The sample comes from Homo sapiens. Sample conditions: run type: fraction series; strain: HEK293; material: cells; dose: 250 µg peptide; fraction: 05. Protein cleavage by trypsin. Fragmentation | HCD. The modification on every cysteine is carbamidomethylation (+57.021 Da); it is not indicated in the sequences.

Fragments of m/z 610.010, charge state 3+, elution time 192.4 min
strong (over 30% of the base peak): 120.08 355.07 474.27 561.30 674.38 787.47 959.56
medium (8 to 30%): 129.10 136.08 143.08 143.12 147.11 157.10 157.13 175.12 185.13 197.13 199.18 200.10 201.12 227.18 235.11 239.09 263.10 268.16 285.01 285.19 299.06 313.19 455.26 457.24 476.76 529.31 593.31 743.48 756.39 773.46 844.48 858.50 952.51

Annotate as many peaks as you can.
  143.08 b2
  157.13 LA-CO internal
  175.12 y1
  185.13 LA internal
  199.18 LI-CO internal
  200.10 b3
  201.12 IS internal
  227.18 LI internal
  285.19 a4
  313.19 b4
  457.24 y4-NH3
  474.27 y4
  561.30 y5
  674.38 y6
  756.39 b9
  787.47 y7
  858.50 y8
  952.51 b11-H2O
  959.56 y9

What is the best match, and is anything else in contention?
AAGLAGSDLITALISPTTR, secure

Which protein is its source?
Protein downstream neighbor of Son (DONSON, Q9NYP3), residues 294 to 312.

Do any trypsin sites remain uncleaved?
Missed cleavages: none.

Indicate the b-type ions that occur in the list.
b2, b3, b4 and b9.

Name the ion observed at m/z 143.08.
m/z 143.08, ion b2, the first 2 residues (AA), charge 1+.